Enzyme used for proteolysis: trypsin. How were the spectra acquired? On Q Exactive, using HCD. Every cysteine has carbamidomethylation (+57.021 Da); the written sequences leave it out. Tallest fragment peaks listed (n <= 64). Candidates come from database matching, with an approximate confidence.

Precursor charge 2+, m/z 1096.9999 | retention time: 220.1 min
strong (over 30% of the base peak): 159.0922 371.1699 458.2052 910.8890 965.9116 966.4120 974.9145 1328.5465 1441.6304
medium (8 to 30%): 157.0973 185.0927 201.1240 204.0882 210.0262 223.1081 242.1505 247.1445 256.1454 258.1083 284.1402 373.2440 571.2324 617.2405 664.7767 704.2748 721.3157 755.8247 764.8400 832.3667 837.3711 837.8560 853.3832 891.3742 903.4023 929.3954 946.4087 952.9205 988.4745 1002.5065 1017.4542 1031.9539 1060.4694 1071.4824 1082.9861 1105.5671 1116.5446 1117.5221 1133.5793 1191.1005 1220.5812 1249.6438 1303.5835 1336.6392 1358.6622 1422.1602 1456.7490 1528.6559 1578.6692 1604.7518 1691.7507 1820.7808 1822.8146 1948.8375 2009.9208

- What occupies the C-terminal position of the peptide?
  Leucine or isoleucine [L/I].

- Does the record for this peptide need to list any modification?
  No reportable modification.

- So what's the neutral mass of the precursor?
  2191.985 Da = 2 × (m/z − 1.00728).

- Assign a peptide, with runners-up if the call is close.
  1. SPWSMDENLMHISYEAGIL (0.99)

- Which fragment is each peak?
  - immonium W, 159.0922
- b17²⁺, 974.9145
- b15²⁺, 910.8890
- b3, 371.1699
- b12, 1441.6304
- b17-NH3²⁺, 966.4120
- b11, 1328.5465
- b4, 458.2052
- b17-H2O²⁺, 965.9116
- b14-NH3²⁺, 837.8560
- int PW, 284.1402
- a2, 157.0973
- y9, 1002.5065
- b17, 1948.8375
- b2, 185.0927
- y16, 1822.8146
- b13, 1528.6559
- y14, 1604.7518
- b16²⁺, 946.4087
- int AGI, 242.1505
- b6, 704.2748
- b15, 1820.7808
- b14, 1691.7507
- b14-H2O²⁺, 837.3711
- b13-H2O²⁺, 755.8247
- b12²⁺, 721.3157
- y16-NH3²⁺, 903.4023
- b11²⁺, 664.7767
- int IS, 201.1240
- int PWSMD, 617.2405
- b5-H2O, 571.2324
- int EAG, 258.1083
- b13²⁺, 764.8400
- y10, 1133.5793
- y4, 373.2440
- int PW-CO, 256.1454

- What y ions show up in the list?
  y4, y9, y10, y14 and y16.

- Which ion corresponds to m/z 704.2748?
  That's b6 at m/z 704.2748, in other words the first 6 residues (SPWSMD), charge 1+.

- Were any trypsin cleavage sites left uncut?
  None were missed.